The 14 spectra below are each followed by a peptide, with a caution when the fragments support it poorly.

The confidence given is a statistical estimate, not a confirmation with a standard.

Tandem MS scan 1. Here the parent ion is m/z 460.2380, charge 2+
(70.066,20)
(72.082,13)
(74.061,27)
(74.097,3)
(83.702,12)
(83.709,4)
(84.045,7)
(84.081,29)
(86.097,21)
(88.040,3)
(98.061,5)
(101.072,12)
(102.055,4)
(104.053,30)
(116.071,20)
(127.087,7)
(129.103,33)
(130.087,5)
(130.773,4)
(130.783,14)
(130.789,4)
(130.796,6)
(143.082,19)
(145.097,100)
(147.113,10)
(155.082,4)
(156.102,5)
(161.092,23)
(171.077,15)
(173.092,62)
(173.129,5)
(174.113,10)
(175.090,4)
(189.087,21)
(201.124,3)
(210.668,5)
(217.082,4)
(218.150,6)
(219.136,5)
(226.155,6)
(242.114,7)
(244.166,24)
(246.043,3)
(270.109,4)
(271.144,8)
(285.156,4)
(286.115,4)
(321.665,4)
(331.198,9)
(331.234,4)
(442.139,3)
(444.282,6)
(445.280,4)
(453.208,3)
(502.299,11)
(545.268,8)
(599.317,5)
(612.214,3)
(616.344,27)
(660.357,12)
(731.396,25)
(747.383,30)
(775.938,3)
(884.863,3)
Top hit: TAMNGNLAK
P(correct): 0.99
Alternatives: none in contention
Molecular formula: C37H66N12O13S
Theoretical neutral mass: 918.4593 Da
Identified fragments: {"a2": 145.097, "b2": 173.092, "y1-H2O": 129.103, "y7": 747.383, "immonium M": 104.053, "immonium K-NH3": 84.081, "y6": 616.344, "a1": 74.061, "immonium L/I": 86.097, "y5": 502.299, "y1": 147.113, "y2": 218.150, "y6-NH3": 599.317, "y1-NH3": 130.087, "y3": 331.234, "internal-GNL": 285.156, "y4": 445.280, "b2-H2O": 155.082, "internal-NGN": 286.115, "y2-NH3": 201.124}

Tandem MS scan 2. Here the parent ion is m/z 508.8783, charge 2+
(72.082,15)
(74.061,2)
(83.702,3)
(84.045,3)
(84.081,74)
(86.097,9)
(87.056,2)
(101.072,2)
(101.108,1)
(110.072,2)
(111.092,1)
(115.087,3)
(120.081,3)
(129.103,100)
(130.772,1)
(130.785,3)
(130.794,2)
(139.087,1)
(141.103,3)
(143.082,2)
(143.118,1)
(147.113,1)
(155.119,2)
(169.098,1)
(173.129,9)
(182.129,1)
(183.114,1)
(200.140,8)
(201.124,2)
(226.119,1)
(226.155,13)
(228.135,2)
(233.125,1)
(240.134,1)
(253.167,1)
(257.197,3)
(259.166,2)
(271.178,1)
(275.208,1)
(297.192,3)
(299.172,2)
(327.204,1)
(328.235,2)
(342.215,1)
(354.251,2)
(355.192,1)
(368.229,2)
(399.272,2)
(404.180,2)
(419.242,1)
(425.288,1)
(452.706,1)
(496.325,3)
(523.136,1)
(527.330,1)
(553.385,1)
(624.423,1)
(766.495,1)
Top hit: not identified

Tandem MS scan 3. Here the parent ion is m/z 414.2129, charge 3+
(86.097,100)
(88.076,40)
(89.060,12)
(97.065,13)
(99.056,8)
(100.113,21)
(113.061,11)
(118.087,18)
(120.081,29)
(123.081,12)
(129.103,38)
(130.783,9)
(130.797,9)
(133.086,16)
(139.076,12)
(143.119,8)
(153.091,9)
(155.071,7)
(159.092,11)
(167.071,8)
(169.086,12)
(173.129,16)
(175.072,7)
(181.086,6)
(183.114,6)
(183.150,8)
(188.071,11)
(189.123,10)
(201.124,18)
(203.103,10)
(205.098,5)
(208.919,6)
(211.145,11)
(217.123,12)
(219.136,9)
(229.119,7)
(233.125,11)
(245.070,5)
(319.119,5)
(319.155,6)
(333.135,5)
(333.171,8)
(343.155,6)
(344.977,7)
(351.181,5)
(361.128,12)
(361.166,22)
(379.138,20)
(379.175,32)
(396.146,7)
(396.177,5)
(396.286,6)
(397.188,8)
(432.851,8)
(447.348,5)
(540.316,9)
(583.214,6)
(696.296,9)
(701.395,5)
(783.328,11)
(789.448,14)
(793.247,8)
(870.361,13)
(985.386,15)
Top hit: unknown

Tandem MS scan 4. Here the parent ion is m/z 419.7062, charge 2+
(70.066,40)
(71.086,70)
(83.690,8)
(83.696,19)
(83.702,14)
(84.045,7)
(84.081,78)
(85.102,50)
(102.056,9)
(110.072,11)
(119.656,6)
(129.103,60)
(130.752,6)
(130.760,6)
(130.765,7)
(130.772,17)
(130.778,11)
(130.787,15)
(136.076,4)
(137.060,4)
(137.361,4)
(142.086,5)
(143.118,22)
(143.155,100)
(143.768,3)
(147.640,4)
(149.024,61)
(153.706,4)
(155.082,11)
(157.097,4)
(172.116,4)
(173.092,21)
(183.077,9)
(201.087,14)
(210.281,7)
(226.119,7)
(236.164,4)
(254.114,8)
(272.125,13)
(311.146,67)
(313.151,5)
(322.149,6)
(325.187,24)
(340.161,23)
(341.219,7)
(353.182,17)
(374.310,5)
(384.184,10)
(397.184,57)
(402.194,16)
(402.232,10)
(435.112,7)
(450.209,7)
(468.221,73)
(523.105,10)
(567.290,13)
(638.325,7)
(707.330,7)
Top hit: EAAVAGPSH
P(correct): 0.95
Alternatives: none in contention
Molecular formula: C35H55N11O13
Theoretical neutral mass: 837.3981 Da
Identified fragments: {"y5": 468.221, "y4": 397.184, "immonium P": 70.066, "internal-VAGP": 325.187, "y3": 340.161, "a2": 173.092, "b4-H2O": 353.182, "b2": 201.087, "b3": 272.125, "y6": 567.290, "immonium H": 110.072, "a1": 102.056, "b2-H2O": 183.077, "b3-H2O": 254.114, "y7": 638.325, "y5-H2O": 450.209, "internal-AGP": 226.119, "immonium E-H2O": 84.045, "y3-H2O": 322.149, "internal-AGPS": 313.151}

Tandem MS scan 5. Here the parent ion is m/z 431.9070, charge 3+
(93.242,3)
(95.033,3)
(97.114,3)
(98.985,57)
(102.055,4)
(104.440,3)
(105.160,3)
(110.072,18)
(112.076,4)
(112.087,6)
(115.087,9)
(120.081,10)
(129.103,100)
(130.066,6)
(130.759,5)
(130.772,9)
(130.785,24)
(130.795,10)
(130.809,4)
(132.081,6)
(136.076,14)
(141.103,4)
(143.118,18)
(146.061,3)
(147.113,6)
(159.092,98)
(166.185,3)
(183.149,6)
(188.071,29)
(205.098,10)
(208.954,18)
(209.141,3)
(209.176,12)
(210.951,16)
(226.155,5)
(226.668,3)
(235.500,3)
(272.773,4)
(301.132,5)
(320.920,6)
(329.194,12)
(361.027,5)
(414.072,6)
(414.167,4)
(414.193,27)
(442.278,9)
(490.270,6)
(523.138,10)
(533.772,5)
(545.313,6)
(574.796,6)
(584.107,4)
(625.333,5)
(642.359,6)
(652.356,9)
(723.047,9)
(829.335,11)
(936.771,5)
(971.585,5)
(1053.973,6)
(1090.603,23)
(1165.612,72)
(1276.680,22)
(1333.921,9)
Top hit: KVREEYRKW
P(correct): 0.95
Alternatives: none in contention
Molecular formula: C59H92N18O15
Theoretical neutral mass: 1292.6990 Da
Identified fragments: {"immonium W": 159.092, "y8": 1165.612, "immonium Y": 136.076, "y1": 205.098, "y4": 652.356, "immonium R-NH3": 112.087, "y8-NH3++": 574.796, "b5": 642.359, "b8++": 545.313, "b5-NH3": 625.333, "y7++": 533.772, "immonium E": 102.055}

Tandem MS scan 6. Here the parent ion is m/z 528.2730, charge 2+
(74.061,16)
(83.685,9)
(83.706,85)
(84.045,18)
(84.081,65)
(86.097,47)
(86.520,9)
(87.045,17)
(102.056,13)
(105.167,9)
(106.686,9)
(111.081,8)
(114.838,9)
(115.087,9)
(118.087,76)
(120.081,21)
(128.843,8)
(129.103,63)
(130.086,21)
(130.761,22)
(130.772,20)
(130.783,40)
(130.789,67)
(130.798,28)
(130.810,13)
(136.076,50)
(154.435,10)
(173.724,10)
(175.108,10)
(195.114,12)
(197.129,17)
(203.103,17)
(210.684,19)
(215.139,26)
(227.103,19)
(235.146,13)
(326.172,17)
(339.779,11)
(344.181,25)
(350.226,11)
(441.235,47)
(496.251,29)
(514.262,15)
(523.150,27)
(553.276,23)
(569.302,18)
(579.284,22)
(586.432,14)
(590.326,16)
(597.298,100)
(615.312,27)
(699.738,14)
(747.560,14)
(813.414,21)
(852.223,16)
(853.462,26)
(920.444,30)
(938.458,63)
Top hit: ELDRTPPEV
P(correct): 0.90
Alternatives: none in contention
Molecular formula: C45H74N12O17
Theoretical neutral mass: 1054.5295 Da
Identified fragments: {"b5-H2O": 597.298, "y1": 118.087, "b8": 938.458, "y4": 441.235, "immonium L/I": 86.097, "b8-H2O": 920.444, "b4-H2O": 496.251, "b5": 615.312, "a2": 215.139, "y3": 344.181, "y7": 813.414, "immonium E-H2O": 84.045, "y3-H2O": 326.172, "immonium T": 74.061, "b4": 514.262, "a1": 102.056}

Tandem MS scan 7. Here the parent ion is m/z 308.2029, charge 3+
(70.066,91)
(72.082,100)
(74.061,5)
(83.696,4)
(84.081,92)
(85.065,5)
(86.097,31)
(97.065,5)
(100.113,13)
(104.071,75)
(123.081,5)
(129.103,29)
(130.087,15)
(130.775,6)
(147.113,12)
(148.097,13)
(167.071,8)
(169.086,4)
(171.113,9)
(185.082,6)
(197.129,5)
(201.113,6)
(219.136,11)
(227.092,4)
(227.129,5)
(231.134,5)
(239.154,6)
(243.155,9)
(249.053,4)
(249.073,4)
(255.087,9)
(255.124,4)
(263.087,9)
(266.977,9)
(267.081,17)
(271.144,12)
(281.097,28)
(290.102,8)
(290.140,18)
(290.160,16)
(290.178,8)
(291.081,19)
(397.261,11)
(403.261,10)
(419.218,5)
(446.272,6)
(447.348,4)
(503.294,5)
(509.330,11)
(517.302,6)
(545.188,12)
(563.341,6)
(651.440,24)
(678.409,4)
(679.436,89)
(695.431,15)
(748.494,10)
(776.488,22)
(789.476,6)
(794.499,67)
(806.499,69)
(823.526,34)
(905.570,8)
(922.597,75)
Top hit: VPRRLGPK
P(correct): 0.75
Alternatives: another sequence or form (confidence 0.25)
Identified fragments: {"immonium V": 72.082, "immonium K-NH3": 84.081, "immonium P": 70.066, "b6": 679.436, "p": 922.597, "y7-NH3": 806.499, "y7": 823.526, "immonium L/I": 86.097, "y1-H2O": 129.103, "a6": 651.440, "b7": 776.488, "y1-NH3": 130.087, "y1": 147.113, "b4": 509.330, "a7": 748.494, "y1++": 74.061, "b2": 197.129}

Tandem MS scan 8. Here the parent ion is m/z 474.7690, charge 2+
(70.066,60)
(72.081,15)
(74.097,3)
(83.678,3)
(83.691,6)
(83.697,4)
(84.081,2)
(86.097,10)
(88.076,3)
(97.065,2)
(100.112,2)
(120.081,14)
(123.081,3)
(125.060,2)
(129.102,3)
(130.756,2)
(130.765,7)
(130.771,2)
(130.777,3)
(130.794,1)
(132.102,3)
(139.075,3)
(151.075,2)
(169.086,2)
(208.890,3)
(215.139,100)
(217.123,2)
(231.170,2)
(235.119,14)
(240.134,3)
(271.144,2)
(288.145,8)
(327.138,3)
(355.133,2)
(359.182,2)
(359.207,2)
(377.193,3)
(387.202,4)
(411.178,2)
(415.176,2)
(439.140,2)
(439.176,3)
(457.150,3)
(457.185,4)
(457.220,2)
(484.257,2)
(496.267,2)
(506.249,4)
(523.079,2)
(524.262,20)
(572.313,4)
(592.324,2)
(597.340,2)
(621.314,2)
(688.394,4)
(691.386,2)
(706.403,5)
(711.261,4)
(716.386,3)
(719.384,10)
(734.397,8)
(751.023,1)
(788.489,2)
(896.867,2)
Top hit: HPAAFPLPV
P(correct): 0.85
Alternatives: another sequence or form (confidence 0.15)
Molecular formula: C47H69N11O10
Theoretical neutral mass: 947.5229 Da
Identified fragments: {"y2": 215.139, "immonium P": 70.066, "b5": 524.262, "immonium V": 72.081, "b2": 235.119, "immonium F": 120.081, "immonium L/I": 86.097, "b7": 734.397, "b3-H2O": 288.145, "a7": 706.403, "b5-H2O": 506.249, "internal-PAAF": 387.202, "b4": 377.193, "internal-PAA": 240.134, "b7-H2O": 716.386, "b6": 621.314, "internal-PAAFPL": 597.340, "a5": 496.267, "internal-PAAFP": 484.257, "b4-H2O": 359.182}

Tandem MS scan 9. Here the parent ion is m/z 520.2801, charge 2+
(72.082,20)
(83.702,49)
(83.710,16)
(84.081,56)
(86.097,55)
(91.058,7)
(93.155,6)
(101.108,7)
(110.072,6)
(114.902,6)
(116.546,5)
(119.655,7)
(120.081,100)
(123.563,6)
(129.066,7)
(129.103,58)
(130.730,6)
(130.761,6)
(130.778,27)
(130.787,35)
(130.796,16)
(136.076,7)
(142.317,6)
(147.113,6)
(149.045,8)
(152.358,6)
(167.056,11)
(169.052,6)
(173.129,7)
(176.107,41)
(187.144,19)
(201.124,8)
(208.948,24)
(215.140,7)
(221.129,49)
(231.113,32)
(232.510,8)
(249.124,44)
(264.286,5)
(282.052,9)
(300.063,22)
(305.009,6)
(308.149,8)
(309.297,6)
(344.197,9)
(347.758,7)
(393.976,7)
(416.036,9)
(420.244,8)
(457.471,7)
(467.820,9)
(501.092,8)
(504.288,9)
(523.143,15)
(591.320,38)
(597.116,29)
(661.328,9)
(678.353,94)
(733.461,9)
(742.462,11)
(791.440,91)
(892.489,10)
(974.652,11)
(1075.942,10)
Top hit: FTLSSSRNK
P(correct): 0.99
Alternatives: none in contention
Molecular formula: C44H74N14O15
Theoretical neutral mass: 1038.5458 Da
Identified fragments: {"immonium F": 120.081, "y6": 678.353, "y7": 791.440, "y1-H2O": 129.103, "immonium K-NH3": 84.081, "immonium L/I": 86.097, "a2": 221.129, "b2": 249.124, "y5": 591.320, "b2-H2O": 231.113, "internal-TL-CO": 187.144, "y8": 892.489, "y4": 504.288, "y6-NH3": 661.328, "b3-H2O": 344.197, "internal-LS": 201.124, "internal-LS-CO": 173.129, "internal-TL": 215.140, "immonium K": 101.108, "y1": 147.113}

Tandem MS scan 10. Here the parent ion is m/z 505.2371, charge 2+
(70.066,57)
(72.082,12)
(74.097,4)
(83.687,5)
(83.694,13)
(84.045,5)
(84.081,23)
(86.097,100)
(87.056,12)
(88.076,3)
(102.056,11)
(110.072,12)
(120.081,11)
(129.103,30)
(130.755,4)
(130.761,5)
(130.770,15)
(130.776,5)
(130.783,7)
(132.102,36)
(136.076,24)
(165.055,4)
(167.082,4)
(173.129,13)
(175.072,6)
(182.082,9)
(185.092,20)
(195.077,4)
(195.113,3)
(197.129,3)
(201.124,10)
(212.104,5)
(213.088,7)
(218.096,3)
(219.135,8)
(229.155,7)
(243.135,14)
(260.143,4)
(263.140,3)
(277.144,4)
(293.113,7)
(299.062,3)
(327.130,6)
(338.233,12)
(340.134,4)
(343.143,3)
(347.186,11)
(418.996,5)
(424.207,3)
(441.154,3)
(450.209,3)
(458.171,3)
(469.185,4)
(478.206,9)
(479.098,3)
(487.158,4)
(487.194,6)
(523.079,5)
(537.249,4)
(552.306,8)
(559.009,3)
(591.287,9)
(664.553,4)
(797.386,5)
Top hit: DPNMKYEL
P(correct): 0.75
Alternatives: another sequence or form (confidence 0.25)
Identified fragments: {"immonium L/I": 86.097, "immonium P": 70.066, "y1": 132.102, "immonium Y": 136.076, "immonium K-NH3": 84.081, "a2": 185.092, "y2-H2O": 243.135, "immonium N": 87.056, "immonium E": 102.056, "y4": 552.306, "b2": 213.088, "internal-YE": 293.113, "b3": 327.130, "immonium E-H2O": 84.045, "internal-PN": 212.104, "y6": 797.386, "b2-H2O": 195.077, "internal-NMKY": 537.249, "internal-MK": 260.143, "b4": 458.171, "internal-PNM": 343.143, "y3": 424.207}

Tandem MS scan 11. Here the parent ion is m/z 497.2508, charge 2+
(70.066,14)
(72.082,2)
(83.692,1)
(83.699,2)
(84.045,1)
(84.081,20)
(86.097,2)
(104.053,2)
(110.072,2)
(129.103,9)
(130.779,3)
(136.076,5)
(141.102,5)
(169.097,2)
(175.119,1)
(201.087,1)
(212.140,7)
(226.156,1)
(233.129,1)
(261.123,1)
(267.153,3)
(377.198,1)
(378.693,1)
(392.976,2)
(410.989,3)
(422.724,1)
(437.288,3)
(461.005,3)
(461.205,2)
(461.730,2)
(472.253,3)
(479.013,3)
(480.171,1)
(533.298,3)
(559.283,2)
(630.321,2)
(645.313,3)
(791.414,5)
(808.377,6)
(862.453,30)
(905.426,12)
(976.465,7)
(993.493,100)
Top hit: APYERRAM
P(correct): 0.90
Alternatives: none in contention
Molecular formula: C42H68N14O12S
Theoretical neutral mass: 992.4862 Da
Identified fragments: {"p": 993.493, "immonium P": 70.066, "y7-NH3": 905.426, "y6-NH3": 808.377, "immonium Y": 136.076, "a2": 141.102, "y5-NH3": 645.313, "y4++": 267.153, "y4": 533.298, "b2": 169.097, "immonium M": 104.053, "b4": 461.205, "y7++": 461.730, "y3": 377.198, "immonium E-H2O": 84.045, "b6-NH3++": 378.693, "b7++": 422.724}

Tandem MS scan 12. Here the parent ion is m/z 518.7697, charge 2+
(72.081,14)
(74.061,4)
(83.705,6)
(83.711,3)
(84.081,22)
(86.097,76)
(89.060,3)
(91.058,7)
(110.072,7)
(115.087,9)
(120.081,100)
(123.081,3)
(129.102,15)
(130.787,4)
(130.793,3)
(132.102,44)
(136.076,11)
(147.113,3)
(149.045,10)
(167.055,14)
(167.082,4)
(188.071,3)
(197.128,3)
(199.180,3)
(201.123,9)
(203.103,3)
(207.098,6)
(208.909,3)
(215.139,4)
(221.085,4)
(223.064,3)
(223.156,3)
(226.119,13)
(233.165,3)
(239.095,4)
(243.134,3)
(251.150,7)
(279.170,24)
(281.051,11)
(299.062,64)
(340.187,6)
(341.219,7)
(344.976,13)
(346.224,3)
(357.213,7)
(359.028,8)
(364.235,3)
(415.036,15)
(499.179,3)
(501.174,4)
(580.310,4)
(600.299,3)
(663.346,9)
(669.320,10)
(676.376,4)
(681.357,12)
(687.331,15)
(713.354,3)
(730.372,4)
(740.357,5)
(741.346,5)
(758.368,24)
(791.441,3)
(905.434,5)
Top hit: KLDENSAFL
P(correct): 0.90
Alternatives: none in contention
Molecular formula: C46H73N11O16
Theoretical neutral mass: 1035.5237 Da
Identified fragments: {"immonium F": 120.081, "immonium L/I": 86.097, "y1": 132.102, "b7": 758.368, "y2": 279.170, "immonium K-NH3": 84.081, "b6": 687.331, "b6-H2O": 669.320, "b3": 357.213, "b3-NH3": 340.187, "b7-NH3": 741.346, "b8": 905.434, "b7-H2O": 740.357, "a7": 730.372, "b5": 600.299}

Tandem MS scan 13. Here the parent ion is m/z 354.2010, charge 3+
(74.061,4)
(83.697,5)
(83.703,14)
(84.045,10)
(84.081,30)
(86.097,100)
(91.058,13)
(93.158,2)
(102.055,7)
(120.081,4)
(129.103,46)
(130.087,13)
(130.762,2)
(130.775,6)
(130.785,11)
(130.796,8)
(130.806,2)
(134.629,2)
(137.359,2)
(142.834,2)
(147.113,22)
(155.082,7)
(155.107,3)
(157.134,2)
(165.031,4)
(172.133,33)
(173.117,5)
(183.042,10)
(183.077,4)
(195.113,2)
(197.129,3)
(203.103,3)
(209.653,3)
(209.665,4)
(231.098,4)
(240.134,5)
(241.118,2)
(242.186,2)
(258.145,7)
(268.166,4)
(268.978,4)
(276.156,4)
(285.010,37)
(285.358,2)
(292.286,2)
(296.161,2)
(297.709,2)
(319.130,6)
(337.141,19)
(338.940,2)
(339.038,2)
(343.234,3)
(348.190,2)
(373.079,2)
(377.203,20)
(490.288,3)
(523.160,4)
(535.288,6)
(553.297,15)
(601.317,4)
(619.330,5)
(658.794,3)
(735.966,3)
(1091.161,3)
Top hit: KIAELETEK
P(correct): 0.85
Alternatives: KIAEELTEK (confidence 0.10)
Molecular formula: C46H81N11O17
Theoretical neutral mass: 1059.5812 Da
Identified fragments for the leading candidate: {"immonium L/I": 86.097, "y1-H2O": 129.103, "immonium K-NH3": 84.081, "y1": 147.113, "y3": 377.203, "y1-NH3": 130.087, "immonium E-H2O": 84.045, "immonium E": 102.055, "y2-H2O": 258.145, "y5": 619.330, "y1++": 74.061, "y5-H2O": 601.317, "y2": 276.156, "b2": 242.186}

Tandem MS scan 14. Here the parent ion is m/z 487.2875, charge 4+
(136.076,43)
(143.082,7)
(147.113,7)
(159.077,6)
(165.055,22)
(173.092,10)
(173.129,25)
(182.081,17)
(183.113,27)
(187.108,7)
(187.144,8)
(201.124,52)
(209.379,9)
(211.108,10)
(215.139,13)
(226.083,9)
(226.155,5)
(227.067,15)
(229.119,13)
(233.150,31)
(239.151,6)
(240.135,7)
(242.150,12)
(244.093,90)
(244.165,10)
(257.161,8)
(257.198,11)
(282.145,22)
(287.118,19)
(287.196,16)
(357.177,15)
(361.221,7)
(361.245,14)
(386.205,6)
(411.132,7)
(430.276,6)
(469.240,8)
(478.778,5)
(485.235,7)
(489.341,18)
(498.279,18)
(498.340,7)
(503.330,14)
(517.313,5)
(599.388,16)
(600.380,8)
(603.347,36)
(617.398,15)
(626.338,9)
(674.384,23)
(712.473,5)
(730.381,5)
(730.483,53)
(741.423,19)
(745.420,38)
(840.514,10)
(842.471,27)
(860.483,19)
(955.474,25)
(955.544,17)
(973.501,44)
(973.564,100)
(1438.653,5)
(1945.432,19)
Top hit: unknown

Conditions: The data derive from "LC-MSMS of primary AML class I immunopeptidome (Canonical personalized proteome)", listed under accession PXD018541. The biological material was derived from Homo sapiens. No digest: the peptides were measured without adding a protease. The experiment used Q Exactive HF as its mass spectrometer.